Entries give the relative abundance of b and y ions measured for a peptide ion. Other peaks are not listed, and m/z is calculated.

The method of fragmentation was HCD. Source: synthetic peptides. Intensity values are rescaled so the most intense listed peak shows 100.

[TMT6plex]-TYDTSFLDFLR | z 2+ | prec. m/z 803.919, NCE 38
175.119=55.0 [y1]
288.203=7.0 [y2]
331.218=26.0 [b1]
435.271=100.0 [y3]
494.281=8.0 [b2]
550.298=6.0 [y4]
609.308=53.0 [b3]
663.382=5.0 [y5]
710.356=11.0 [b4]
797.388=29.0 [b5]
810.451=5.0 [y6]
897.483=6.0 [y7]
944.456=22.0 [b6]
998.531=42.0 [y8]
1057.540=7.0 [b7]
1113.557=8.0 [y9]
1172.567=46.0 [b8]
1276.621=12.0 [y10]
1319.636=6.0 [b9]

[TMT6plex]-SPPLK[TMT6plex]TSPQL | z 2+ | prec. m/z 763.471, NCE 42
132.102=1.0 [y1]
260.160=7.0 [y2]
317.202=100.0 [b1]
357.213=24.0 [y3]
414.255=4.0 [b2]
444.245=4.0 [y4]
451.779=1.0 [y6^2]
491.328=17.0 [b5^2]
508.321=5.0 [y7^2]
541.852=14.0 [b6^2]
556.847=2.0 [y8^2]
585.368=17.0 [b7^2]
605.374=11.0 [y9^2]
624.392=10.0 [b4]
697.924=5.0 [b9^2]
902.551=10.0 [y6]
1015.635=5.0 [y7]
1112.688=13.0 [y8]
1209.740=25.0 [y9]

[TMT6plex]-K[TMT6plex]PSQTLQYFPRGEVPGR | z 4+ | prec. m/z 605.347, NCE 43
175.119=100.0 [y1]
232.140=6.0 [y2]
294.218=45.0 [b1^2]
329.193=53.0 [y3]
342.744=3.0 [b2^2]
386.260=15.0 [b3^2]
428.262=43.0 [y4]
434.243=14.0 [y8^2]
450.289=42.0 [b4^2]
500.813=83.0 [b5^2]
507.778=8.0 [y9^2]
557.355=42.0 [b6^2]
587.428=25.0 [b1]
589.309=8.0 [y10^2]
602.354=5.0 [b11^3]
614.326=34.0 [y6]
621.385=66.0 [b7^2]
653.339=9.0 [y11^2]
664.375=21.0 [b13^3]
697.398=3.0 [b14^3]
702.916=10.0 [b8^2]
709.881=10.0 [y12^2]
748.756=3.0 [b16^3]
760.404=9.0 [y13^2]
776.450=4.0 [b9^2]
824.434=6.0 [y14^2]
867.480=3.0 [y8]
867.950=10.0 [y15^2]
916.476=46.0 [y16^2]
1113.703=3.0 [b6]

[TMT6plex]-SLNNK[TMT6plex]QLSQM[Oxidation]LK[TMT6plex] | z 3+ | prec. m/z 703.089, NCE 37
317.202=38.9 [b1]
376.276=74.1 [y1]
430.286=25.9 [b2]
489.360=48.1 [y2]
508.319=46.3 [b5^2]
544.329=22.2 [b3]
572.348=100.0 [b6^2]
628.890=85.2 [b7^2]
636.395=13.0 [y3]
672.406=66.7 [b8^2]
725.447=3.7 [y8^2]
736.435=55.6 [b9^2]
764.454=13.0 [y4]
809.953=7.4 [b10^2]
839.490=3.7 [y10^2]
851.486=13.0 [y5]
866.495=7.4 [b11^2]
964.570=1.9 [y6]
1015.630=3.7 [b5]
1143.689=5.6 [b6]
1256.773=5.6 [b7]
1343.805=1.9 [b8]
1471.863=1.9 [b9]
1731.983=3.7 [b11]

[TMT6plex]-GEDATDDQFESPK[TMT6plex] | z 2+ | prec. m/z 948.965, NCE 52
287.192=33.0 [b1]
376.276=26.0 [y1]
416.234=33.0 [b2]
473.328=24.0 [y2]
531.261=100.0 [b3]
560.361=4.0 [y3]
602.298=14.0 [b4]
703.346=5.0 [b5]
818.373=12.0 [b6]
933.400=14.0 [b7]
1061.458=2.0 [b8]

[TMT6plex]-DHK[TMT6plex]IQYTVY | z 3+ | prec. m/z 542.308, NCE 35
182.081=44.2 [y1]
241.632=14.0 [b2^2]
281.150=14.0 [y2]
345.197=14.0 [b1]
420.261=89.6 [b3^2]
476.803=100.0 [b4^2]
482.256=3.5 [b2]
540.832=96.5 [b5^2]
622.364=34.9 [b6^2]
672.887=30.2 [b7^2]
722.422=3.5 [b8^2]

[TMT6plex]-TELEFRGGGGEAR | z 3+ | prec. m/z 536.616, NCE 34
175.119=16.0 [y1]
246.156=74.0 [y2]
331.218=3.0 [b1]
453.731=100.0 [y9^2]
460.260=15.0 [b2]
489.242=2.0 [y5]
503.282=9.0 [b6^2]
531.793=1.0 [b7^2]
546.263=4.0 [y6]
560.303=1.0 [b8^2]
573.345=12.0 [b3]
574.794=11.0 [y11^2]
588.814=1.0 [b9^2]
603.284=20.0 [y7]
617.325=9.0 [b10^2]
639.315=3.0 [y12^2]
681.846=67.0 [b11^2]
702.387=32.0 [b4]
717.365=10.0 [b12^2]
849.456=2.0 [b5]

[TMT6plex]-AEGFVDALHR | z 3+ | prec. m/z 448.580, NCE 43
156.593=5.0 [y2^2]
175.119=44.0 [y1]
213.135=1.0 [y3^2]
301.207=20.0 [b1]
312.178=22.0 [y2]
425.262=12.0 [y3]
430.250=47.0 [b2]
487.271=100.0 [b3]
496.299=26.0 [y4]
611.326=29.0 [y5]
634.340=36.0 [b4]
710.394=4.0 [y6]
848.435=8.0 [b6]

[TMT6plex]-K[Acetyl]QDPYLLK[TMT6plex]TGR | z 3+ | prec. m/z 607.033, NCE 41
175.119=13.0 [y1]
232.140=4.0 [y2]
264.671=1.0 [b2^2]
322.184=8.0 [b3^2]
333.188=6.0 [y3]
345.727=1.0 [y4^2]
370.711=2.0 [b4^2]
400.276=25.0 [b1]
402.269=3.0 [y5^2]
458.811=4.0 [y6^2]
528.334=15.0 [b2]
540.342=4.0 [y7^2]
588.869=100.0 [y8^2]
643.361=92.0 [b3]
690.446=5.0 [y4]
710.411=2.0 [y10^2]
740.414=3.0 [b4]
743.955=1.0 [b8^2]
803.530=7.0 [y5]
822.990=3.0 [b10^2]
903.477=8.0 [b5]
916.614=6.0 [y6]
1016.561=3.0 [b6]
1079.677=3.0 [y7]
1129.646=2.0 [b7]
1176.730=9.0 [y8]
1291.757=1.0 [y9]
1419.816=1.0 [y10]

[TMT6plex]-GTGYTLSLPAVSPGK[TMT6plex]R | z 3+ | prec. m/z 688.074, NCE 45
175.119=67.0 [y1]
287.192=17.0 [b1]
388.239=12.0 [b2]
445.261=37.0 [b3]
472.298=7.0 [y7^2]
520.824=18.0 [y8^2]
608.324=80.0 [b4]
686.451=28.0 [y4]
709.372=100.0 [b5]
773.483=20.0 [y5]
822.456=42.0 [b6]
872.552=8.0 [y6]
909.488=51.0 [b7]
943.589=11.0 [y7]
944.551=8.0 [b15^2]
1022.572=14.0 [b8]
1040.641=64.0 [y8]
1153.725=9.0 [y9]
1240.757=7.0 [y10]

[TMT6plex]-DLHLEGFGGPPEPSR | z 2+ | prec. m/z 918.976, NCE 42
175.119=26.0 [y1]
262.151=2.0 [y2]
345.197=100.0 [b1]
359.204=40.0 [y3]
458.281=41.0 [b2]
549.793=3.0 [b8^2]
578.303=2.0 [b9^2]
585.299=3.0 [y5]
595.340=39.0 [b3]
682.352=10.0 [y6]
708.424=10.0 [b4]
739.373=6.0 [y7]
796.395=5.0 [y8]
837.467=6.0 [b5]
894.488=3.0 [b6]
1000.485=11.0 [y10]
1129.527=6.0 [y11]
1155.600=2.0 [b9]
1242.611=4.0 [y12]
1379.670=2.0 [y13]

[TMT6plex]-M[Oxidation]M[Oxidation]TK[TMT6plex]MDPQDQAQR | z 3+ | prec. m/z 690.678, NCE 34
175.119=9.5 [y1]
303.178=1.2 [y2]
374.215=1.2 [y3]
377.206=1.2 [b1]
421.709=1.2 [y7^2]
491.777=2.4 [b4^2]
502.273=28.6 [y4]
557.297=2.4 [b5^2]
614.811=66.7 [b6^2]
617.300=2.4 [y5]
663.337=8.3 [b7^2]
723.372=10.7 [y10^2]
727.366=2.4 [b8^2]
745.359=1.2 [y6]
773.896=1.2 [y11^2]
784.880=9.5 [b9^2]
842.411=100.0 [y7]
847.414=2.4 [y12^2]
848.909=1.2 [b10^2]
884.428=3.6 [b11^2]
948.457=2.4 [b12^2]
957.438=4.8 [y8]

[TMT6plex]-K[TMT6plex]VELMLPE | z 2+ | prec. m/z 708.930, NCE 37
148.060=2.0 [y1]
245.113=72.0 [y2]
358.197=3.0 [y3]
464.815=69.0 [b4^2]
530.335=100.0 [b5^2]
586.878=21.0 [b6^2]
686.497=2.0 [b2]
815.539=10.0 [b3]
928.623=14.0 [b4]
1059.664=18.0 [b5]
1172.748=5.0 [b6]

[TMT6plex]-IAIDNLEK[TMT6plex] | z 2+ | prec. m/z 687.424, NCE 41
343.254=100.0 [b1]
376.276=68.0 [y1]
414.291=96.0 [b2]
505.318=36.0 [y2]
527.375=25.0 [b3]
618.402=19.0 [y3]
642.402=66.0 [b4]
732.445=38.0 [y4]
756.445=40.0 [b5]
847.472=22.0 [y5]
869.529=11.0 [b6]
960.556=10.0 [y6]
998.572=9.0 [b7]
1031.593=20.0 [y7]